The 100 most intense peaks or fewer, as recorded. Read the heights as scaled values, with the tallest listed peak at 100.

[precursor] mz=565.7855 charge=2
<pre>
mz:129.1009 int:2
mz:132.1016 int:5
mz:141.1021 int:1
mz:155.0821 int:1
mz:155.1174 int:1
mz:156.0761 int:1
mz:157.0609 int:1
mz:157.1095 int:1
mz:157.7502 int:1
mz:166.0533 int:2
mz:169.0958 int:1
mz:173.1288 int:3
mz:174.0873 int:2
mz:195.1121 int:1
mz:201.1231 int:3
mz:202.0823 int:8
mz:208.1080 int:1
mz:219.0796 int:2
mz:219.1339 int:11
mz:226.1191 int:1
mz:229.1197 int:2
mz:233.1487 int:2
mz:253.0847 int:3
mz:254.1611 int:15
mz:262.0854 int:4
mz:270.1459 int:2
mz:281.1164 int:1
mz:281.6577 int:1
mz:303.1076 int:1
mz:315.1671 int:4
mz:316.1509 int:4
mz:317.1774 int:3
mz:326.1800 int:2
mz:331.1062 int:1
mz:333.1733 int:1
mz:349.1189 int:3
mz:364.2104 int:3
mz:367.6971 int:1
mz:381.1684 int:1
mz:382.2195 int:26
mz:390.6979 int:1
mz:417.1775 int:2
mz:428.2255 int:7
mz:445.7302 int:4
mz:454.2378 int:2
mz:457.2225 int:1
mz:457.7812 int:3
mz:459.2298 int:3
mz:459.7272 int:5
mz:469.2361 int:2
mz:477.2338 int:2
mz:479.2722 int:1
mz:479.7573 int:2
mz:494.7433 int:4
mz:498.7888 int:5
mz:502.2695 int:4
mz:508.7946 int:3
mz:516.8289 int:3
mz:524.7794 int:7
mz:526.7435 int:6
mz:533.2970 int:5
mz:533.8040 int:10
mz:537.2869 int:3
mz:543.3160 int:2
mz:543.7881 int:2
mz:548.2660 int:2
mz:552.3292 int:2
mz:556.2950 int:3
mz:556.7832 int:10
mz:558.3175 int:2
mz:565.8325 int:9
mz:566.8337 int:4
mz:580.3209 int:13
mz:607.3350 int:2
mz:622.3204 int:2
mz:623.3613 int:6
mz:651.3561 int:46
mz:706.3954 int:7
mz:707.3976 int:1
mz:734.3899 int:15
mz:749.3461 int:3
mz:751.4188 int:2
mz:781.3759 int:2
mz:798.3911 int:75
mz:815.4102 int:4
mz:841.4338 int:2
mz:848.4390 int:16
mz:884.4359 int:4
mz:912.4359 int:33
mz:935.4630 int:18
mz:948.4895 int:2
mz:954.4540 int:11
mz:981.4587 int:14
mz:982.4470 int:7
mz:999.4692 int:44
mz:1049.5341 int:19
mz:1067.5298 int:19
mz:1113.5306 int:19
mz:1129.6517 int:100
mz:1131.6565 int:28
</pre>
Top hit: RPQPTAM[Oxidation]NSI
Confidence: secure
Modified residues: oxidation on M7 | Formula: C46H79N15O16S | Mass error: +1.3 ppm | Matched intensity: 54% | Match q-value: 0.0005 | Protein's organism: Homo sapiens | Observed mass: 1129.556 Da | Stretches of unproven order: R1-P2
Fragment ions: y1 132.1016; NS-CO internal 174.0873; y2-H2O 201.1231; NS internal 202.0823; AM[Oxidation] internal 219.0796; y2 219.1339; PQ internal 226.1191; b2 254.1611; M[Oxidation]N internal 262.0854; PTA internal 270.1459; b5-H2O++ 281.6577; y3-H2O 315.1671; y3-NH3 316.1509; b6-H2O++ 317.1774; b6++ 326.1800; M[Oxidation]NS-H2O internal 331.1062; y3 333.1733; M[Oxidation]NS internal 349.1189; b3-H2O 364.2104; b3 382.2195; b7-H2O++ 390.6979; PTAM[Oxidation] internal 417.1775; b4 479.2722; precursor-H2O++ 556.7832; b5 580.3209; a6 623.3613; b6 651.3561; b7-CH4SO 734.3899; y7 749.3461; b7 798.3911; b8-CH4SO 848.4390; a8 884.4359; b8 912.4359; b9-CH4SO 935.4630; b9-H2O 981.4587; b9-NH3 982.4470; b9 999.4692

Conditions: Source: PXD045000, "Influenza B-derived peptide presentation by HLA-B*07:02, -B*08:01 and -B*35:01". The sample comes from Homo sapiens. Recorded for this sample: strain: C1R.B*07:02; material: B-lymphoblastoid cells; genotype: transfected with HLA-B*07:02; treatment: uninfected; extract: HLA class I peptides immunopurified with W6/32 antibody; fraction: pool 2. The analysis was done without digesting the sample with a protease. Mass spectrometer used: Q Exactive.